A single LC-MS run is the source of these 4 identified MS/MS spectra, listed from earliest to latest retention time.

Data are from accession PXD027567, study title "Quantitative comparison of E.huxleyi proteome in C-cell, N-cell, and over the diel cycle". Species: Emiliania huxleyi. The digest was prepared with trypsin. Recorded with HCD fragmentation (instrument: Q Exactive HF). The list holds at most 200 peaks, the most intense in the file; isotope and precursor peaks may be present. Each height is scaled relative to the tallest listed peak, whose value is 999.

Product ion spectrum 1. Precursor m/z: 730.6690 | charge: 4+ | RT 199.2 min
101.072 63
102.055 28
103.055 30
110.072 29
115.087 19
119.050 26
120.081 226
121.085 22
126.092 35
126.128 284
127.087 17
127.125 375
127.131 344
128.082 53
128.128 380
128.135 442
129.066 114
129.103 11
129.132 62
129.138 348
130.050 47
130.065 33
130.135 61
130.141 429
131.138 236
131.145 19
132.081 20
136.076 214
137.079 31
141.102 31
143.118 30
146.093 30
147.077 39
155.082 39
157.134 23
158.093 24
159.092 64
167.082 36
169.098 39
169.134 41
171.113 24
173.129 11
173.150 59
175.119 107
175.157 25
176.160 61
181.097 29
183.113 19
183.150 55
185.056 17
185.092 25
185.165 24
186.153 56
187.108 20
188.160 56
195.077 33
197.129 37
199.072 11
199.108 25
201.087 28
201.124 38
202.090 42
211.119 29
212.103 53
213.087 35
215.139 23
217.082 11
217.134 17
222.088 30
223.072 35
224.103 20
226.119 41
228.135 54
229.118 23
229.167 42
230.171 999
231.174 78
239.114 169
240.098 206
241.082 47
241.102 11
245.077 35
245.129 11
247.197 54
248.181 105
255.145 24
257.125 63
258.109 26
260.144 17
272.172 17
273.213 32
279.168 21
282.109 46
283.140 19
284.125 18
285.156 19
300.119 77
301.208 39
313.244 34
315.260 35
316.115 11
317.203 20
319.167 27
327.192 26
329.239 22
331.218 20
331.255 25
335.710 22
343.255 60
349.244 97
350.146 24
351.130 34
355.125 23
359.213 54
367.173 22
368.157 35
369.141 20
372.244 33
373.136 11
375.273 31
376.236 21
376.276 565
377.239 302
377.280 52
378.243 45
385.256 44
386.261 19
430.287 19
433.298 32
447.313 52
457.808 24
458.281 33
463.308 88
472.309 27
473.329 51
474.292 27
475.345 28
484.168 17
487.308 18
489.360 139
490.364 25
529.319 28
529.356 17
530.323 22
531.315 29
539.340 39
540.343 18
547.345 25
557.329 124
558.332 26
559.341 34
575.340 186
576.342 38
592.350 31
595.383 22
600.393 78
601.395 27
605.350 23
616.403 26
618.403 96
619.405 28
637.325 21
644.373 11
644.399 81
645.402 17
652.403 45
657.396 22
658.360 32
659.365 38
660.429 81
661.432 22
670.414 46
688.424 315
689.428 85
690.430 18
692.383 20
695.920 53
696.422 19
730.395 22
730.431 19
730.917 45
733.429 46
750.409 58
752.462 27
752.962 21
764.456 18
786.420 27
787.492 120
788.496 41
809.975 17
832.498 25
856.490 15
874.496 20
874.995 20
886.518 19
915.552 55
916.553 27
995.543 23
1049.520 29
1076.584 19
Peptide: [TMT6plex]-FPTLVQQQEDLSNK[TMT6plex]VDEIK[TMT6plex] picked at isotope +1 (very high, 99%)
Fragment annotation:
101.072  immonium Q
102.055  immonium E
120.081  immonium F
121.085  immonium F 13C
126.128  tag reporter
127.125  tag reporter
127.131  tag reporter
128.128  tag reporter
128.135  tag reporter
129.132  tag reporter
129.138  tag reporter
130.135  tag reporter
130.141  tag reporter
131.138  tag reporter
131.145  tag reporter
230.171  tag ion
231.174  tag ion 13C
349.244  a1
355.125  int. QED-H2O
373.136  int. QED
376.276  y1
377.239  b1
377.280  y1 13C
378.243  b1 13C
474.292  b2
489.360  y2
490.364  y2 13C
547.345  a3
557.329  b3-H2O
558.332  b3-H2O 13C
559.341  int. SNK[TMT6plex]
575.340  b3
576.342  b3 13C
595.383  y6^2+
600.393  y3-H2O
601.395  y3-H2O 13C
618.403  y3
619.405  y3 13C
652.403  y7^2+
660.429  a4
661.432  a4 13C
670.414  b4-H2O
688.424  b4
689.428  b4 13C
690.430  b4 13C2
695.920  y8^2+
696.422  y8^2+ 13C
733.429  y4
752.462  y9^2+
752.962  y9^2+ 13C
787.492  b5
788.496  b5 13C
809.975  y10^2+
832.498  y5
874.496  y11^2+
874.995  y11^2+ 13C
915.552  b6
916.553  b6 13C

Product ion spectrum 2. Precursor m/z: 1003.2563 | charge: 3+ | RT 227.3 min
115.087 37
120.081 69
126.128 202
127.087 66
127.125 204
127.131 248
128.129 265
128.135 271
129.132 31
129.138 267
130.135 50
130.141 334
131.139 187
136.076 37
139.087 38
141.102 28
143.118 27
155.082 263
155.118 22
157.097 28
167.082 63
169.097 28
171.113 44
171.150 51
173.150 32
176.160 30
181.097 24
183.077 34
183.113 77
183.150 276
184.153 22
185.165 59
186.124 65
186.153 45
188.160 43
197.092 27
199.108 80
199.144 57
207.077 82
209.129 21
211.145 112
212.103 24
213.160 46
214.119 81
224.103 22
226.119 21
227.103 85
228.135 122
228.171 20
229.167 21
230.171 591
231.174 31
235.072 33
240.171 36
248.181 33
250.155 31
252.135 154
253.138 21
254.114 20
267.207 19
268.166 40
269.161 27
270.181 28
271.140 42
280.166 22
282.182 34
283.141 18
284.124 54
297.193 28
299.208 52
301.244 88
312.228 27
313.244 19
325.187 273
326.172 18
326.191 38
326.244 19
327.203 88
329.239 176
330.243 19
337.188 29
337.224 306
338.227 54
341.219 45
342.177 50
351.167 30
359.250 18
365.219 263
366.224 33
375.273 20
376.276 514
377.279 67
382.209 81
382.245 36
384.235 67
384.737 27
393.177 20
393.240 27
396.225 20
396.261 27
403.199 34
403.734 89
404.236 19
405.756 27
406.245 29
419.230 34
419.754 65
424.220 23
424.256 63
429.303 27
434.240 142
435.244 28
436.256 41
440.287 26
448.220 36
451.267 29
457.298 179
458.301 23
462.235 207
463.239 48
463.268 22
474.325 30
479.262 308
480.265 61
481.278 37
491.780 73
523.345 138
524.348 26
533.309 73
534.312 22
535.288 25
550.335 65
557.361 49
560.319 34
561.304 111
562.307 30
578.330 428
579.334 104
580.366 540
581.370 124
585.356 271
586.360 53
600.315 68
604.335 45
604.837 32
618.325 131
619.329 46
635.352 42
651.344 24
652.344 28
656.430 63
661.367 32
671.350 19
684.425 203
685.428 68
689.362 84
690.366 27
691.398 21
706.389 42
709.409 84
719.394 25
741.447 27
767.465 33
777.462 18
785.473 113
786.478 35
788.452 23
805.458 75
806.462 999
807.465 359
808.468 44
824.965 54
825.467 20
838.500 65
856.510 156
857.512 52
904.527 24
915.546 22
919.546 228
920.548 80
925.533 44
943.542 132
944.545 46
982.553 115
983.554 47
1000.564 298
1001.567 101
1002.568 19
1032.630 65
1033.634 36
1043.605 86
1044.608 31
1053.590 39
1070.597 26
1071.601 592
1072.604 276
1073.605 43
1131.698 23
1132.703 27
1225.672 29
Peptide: [TMT6plex]-VQQVTASGAPGPLNVGAVVILPEGFK[TMT6plex] picked at isotope +1 (very high, 99%)
Fragment annotation:
120.081  immonium F
126.128  tag reporter
127.087  int. PG-CO
127.125  tag reporter
127.131  tag reporter
128.129  tag reporter
128.135  tag reporter
129.132  tag reporter
129.138  tag reporter
130.135  tag reporter
130.141  tag reporter
131.139  tag reporter
141.102  int. AP-CO
143.118  int. AV-CO
155.082  int. PG
157.097  int. VG
169.097  int. AP
171.113  int. AV
171.150  int. VV-CO
183.150  int. PL-CO
184.153  int. PL-CO 13C
185.165  int. VI-CO
186.124  int. NV-CO
199.108  int. PE-CO
199.144  int. VV
211.145  int. PL
213.160  int. VI
214.119  int. NV
226.119  int. GAP
227.103  int. PE
228.135  int. QV
230.171  tag ion
231.174  tag ion 13C
252.135  int. PGP
253.138  int. PGP 13C
268.166  int. GPL
270.181  int. AVV
271.140  int. NVG
283.141  int. GAPG
284.124  int. PEG
301.244  a1
312.228  int. VVI
325.187  int. PLN
326.191  int. PLN 13C
326.244  int. VIL
327.203  int. LNV
329.239  b1
330.243  b1 13C
342.177  int. NVGA
359.250  y1-NH3
365.219  int. PGPL
366.224  int. PGPL 13C
376.276  y1
377.279  y1 13C
382.209  int. GPLN
403.734  y5^2+
404.236  y5^2+ 13C
424.256  int. PLNV
429.303  a2
451.267  y6-H2O^2+
457.298  b2
458.301  b2 13C
479.262  int. PGPLN
480.265  int. PGPLN 13C
481.278  int. PLNVG
523.345  y2
524.348  y2 13C
557.361  a3
578.330  int. PGPLNV
579.334  int. PGPLNV 13C
580.366  y3
581.370  y3 13C
585.356  b3
586.360  b3 13C
656.430  a4
684.425  b4
685.428  b4 13C
691.398  y4-H2O
709.409  y4
767.465  b5-H2O
777.462  y13-H2O^2+
785.473  b5
786.478  b5 13C
788.452  y5-H2O
806.462  y5
807.465  y5 13C
808.468  y5 13C2
838.500  b6-H2O
856.510  b6
857.512  b6 13C
915.546  a7
919.546  y6
920.548  y6 13C
925.533  b7-H2O
943.542  b7
944.545  b7 13C
982.553  b8-H2O
983.554  b8-H2O 13C
1000.564  b8
1001.567  b8 13C
1002.568  b8 13C2
1032.630  y7
1033.634  y7 13C
1043.605  a9
1044.608  a9 13C
1053.590  b9-H2O
1071.601  b9
1072.604  b9 13C
1073.605  b9 13C2
1131.698  y8
1132.703  y8 13C
1225.672  b11

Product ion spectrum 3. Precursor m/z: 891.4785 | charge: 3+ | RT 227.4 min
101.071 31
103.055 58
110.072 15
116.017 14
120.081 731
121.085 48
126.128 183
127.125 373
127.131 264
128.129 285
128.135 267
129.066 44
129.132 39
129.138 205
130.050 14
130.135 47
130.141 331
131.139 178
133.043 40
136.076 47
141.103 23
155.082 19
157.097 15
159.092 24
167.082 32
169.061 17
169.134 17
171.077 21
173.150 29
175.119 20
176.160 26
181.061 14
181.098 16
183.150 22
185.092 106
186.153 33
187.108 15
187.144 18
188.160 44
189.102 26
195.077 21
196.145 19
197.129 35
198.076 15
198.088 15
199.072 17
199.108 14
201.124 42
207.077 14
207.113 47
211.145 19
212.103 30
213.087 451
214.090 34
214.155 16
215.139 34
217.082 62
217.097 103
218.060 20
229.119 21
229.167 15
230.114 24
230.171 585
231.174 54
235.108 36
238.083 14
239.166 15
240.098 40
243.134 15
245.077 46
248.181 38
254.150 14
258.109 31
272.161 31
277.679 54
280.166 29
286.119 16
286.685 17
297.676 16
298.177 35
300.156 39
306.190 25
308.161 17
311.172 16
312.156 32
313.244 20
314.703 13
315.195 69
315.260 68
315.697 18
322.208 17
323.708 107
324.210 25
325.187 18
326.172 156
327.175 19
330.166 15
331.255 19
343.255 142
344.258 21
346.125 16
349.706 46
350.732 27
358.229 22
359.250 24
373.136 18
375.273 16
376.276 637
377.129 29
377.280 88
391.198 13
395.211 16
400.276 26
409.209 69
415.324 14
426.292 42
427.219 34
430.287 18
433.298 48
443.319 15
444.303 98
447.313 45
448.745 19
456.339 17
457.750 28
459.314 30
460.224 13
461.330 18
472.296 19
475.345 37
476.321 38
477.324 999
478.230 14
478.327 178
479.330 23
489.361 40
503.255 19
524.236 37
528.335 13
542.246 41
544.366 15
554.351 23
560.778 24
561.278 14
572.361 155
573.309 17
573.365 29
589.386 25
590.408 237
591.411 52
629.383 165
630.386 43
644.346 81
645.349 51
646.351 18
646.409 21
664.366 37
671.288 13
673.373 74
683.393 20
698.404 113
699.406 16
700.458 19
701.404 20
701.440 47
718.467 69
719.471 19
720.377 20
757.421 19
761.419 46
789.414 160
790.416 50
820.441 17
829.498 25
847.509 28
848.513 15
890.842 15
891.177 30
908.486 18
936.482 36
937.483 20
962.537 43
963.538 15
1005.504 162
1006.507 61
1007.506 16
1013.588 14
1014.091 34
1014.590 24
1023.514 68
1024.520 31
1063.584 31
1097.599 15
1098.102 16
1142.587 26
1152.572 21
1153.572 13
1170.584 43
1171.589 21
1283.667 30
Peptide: [TMT6plex]-LTQGC[Carbamidomethyl]FSFLPDLTDEQITK[TMT6plex] picked at isotope +1 (very high, 99%)
Fragment annotation:
101.071  immonium Q
120.081  immonium F
121.085  immonium F 13C
126.128  tag reporter
127.125  tag reporter
127.131  tag reporter
128.129  tag reporter
128.135  tag reporter
129.132  tag reporter
129.138  tag reporter
130.135  tag reporter
130.141  tag reporter
131.139  tag reporter
133.043  immonium C(cam)
183.150  int. LP-CO
185.092  int. PD-CO
187.144  int. LT-CO
197.129  int. LT-H2O
199.072  int. TD-H2O
201.124  int. DL-CO
207.113  int. FS-CO
211.145  int. LP
212.103  int. TQ-H2O
213.087  int. PD
214.090  int. PD 13C
215.139  int. LT
217.082  int. TD
217.097  int. FS-H2O
218.060  int. GC[Carbamidomethyl]
229.119  int. DL
230.114  int. TQ
230.171  tag ion
231.174  tag ion 13C
235.108  int. FS
239.166  y2^2+
240.098  int. EQ-H2O
245.077  int. DE
258.109  int. EQ
312.156  int. DLT-H2O
315.260  a1
326.172  int. LPD
327.175  int. LPD 13C
330.166  int. DLT
343.255  b1
344.258  b1 13C
346.125  int. TDE
350.732  y4-H2O^2+
359.250  y1-NH3
373.136  int. DEQ
376.276  y1
377.280  y1 13C
426.292  b2-H2O
427.219  int. PDLT
444.303  b2
459.314  y2-H2O
477.324  y2
478.327  y2 13C
479.330  y2 13C2
542.246  int. PDLTD
544.366  a3
554.351  b3-H2O
572.361  b3
573.365  b3 13C
590.408  y3
591.411  y3 13C
629.383  b4
630.386  b4 13C
671.288  int. PDLTDE
700.458  y4-H2O
701.440  y4-NH3
718.467  y4
719.471  y4 13C
761.419  a5
789.414  b5
790.416  b5 13C
829.498  y5-H2O
847.509  y5
848.513  y5 13C
908.486  a6
936.482  b6
937.483  b6 13C
962.537  y6
963.538  y6 13C
1005.504  b7-H2O
1006.507  b7-H2O 13C
1007.506  b7-H2O 13C2
1023.514  b7
1024.520  b7 13C
1063.584  y7
1142.587  a8
1152.572  b8-H2O
1153.572  b8-H2O 13C
1170.584  b8
1171.589  b8 13C
1283.667  b9

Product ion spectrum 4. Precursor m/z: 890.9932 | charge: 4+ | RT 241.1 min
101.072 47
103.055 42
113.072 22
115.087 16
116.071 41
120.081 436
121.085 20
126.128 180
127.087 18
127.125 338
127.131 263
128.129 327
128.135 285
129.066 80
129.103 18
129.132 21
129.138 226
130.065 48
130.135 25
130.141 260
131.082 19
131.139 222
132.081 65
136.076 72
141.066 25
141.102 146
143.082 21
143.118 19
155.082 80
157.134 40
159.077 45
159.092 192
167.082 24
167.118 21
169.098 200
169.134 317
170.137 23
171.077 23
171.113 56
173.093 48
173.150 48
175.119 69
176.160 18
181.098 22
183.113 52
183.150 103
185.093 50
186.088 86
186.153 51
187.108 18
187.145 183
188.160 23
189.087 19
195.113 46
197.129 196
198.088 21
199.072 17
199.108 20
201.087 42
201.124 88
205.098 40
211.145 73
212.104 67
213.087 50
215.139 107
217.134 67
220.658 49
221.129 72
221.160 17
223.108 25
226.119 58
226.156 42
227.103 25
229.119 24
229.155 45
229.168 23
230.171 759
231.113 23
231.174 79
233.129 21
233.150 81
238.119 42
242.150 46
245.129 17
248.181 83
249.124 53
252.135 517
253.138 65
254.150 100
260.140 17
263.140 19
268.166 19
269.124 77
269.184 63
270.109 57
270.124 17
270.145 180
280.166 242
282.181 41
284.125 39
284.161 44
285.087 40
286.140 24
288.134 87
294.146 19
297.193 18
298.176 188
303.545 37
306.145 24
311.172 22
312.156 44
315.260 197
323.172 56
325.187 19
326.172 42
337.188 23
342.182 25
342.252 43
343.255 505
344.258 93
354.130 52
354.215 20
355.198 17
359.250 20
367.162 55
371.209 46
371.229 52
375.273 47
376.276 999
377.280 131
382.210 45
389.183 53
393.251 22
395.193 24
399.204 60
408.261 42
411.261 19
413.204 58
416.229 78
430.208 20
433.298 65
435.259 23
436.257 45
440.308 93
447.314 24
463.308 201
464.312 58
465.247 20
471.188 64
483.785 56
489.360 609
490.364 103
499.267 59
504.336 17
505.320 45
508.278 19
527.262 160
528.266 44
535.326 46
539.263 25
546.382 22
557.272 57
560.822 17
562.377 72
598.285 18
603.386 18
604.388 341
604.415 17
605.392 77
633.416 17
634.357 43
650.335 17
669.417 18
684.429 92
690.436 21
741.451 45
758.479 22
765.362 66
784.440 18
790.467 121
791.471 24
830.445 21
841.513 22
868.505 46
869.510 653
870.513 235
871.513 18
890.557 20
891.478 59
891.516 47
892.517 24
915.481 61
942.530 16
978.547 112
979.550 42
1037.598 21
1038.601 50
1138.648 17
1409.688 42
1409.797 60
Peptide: [TMT6plex]-LPPFGQPATFGTIGAGTITDPVTLSTWDLK[TMT6plex] picked at isotope +1 (high, 90%)
Fragment annotation:
101.072  immonium Q
120.081  immonium F
121.085  immonium F 13C
126.128  tag reporter
127.125  tag reporter
127.131  tag reporter
128.129  tag reporter
128.135  tag reporter
129.132  tag reporter
129.138  tag reporter
130.135  tag reporter
130.141  tag reporter
131.139  tag reporter
159.092  immonium W
186.088  int. GAG
230.171  tag ion
231.174  tag ion 13C
242.150  int. IGA
252.135  int. PAT-H2O
253.138  int. PAT-H2O 13C
270.145  int. PAT
280.166  int. PVT-H2O
288.134  int. TFG-H2O
298.176  int. PVT
306.145  int. TFG
312.156  int. DPV
315.260  a1
342.182  int. PPF
343.255  b1
344.258  b1 13C
359.250  y1-NH3
376.276  y1
377.280  y1 13C
399.204  int. PPFG
411.261  int. PVTL
413.204  int. TDPV
430.208  int. PFGQ
440.308  b2
489.360  y2
490.364  y2 13C
527.262  int. PPFGQ
528.266  int. PPFGQ 13C
604.388  y3
605.392  y3 13C
684.429  b4
741.451  b5
790.467  y4
791.471  y4 13C
841.513  a6
869.510  b6
870.513  b6 13C
871.513  b6 13C2
978.547  y6
979.550  y6 13C
1037.598  b8
1038.601  b8 13C
1138.648  b9